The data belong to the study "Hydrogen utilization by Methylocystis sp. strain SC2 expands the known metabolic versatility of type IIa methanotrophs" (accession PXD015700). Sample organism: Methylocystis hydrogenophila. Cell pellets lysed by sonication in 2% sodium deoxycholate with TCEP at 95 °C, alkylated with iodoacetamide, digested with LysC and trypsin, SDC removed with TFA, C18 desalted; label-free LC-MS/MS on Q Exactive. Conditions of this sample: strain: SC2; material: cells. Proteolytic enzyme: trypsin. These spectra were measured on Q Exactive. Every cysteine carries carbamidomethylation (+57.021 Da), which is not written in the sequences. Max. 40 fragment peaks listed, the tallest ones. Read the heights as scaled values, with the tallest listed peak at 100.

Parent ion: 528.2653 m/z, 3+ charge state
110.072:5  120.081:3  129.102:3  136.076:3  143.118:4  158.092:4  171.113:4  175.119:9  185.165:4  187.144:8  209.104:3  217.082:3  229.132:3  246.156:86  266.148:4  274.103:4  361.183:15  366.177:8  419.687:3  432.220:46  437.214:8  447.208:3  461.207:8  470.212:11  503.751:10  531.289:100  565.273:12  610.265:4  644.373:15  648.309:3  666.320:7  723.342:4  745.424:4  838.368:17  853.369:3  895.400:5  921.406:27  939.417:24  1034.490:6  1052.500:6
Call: LDHAQTGDTIVADAR
P(correct): 0.75
Other candidates: LDHAQTGDTLVADAR, 0.20
Neutral mass: 1581.774 Da
Identified fragments for the first candidate:
- 110.072: imm(H)
- 143.118: int(VA-CO)
- 158.092: y(1)-NH3+
- 171.113: int(VA)
- 175.119: y(1)+
- 209.104: int(HA)
- 217.082: int(DT)
- 229.132: y(2)-NH3+
- 246.156: y(2)+
- 266.148: y(5)++
- 274.103: int(TGD)
- 361.183: y(3)+
- 366.177: b(3)+
- 419.687: b(8)++
- 432.220: y(4)+
- 437.214: b(4)+
- 461.207: b(9)-H2O++
- 470.212: b(9)++
- 531.289: y(5)+
- 565.273: b(5)+
- 644.373: y(6)+
- 648.309: b(6)-H2O+
- 666.320: b(6)+
- 723.342: b(7)+
- 745.424: y(7)+
- 838.368: b(8)+
- 921.406: b(9)-H2O+
- 939.417: b(9)+
- 1034.490: b(10)-H2O+
- 1052.500: b(10)+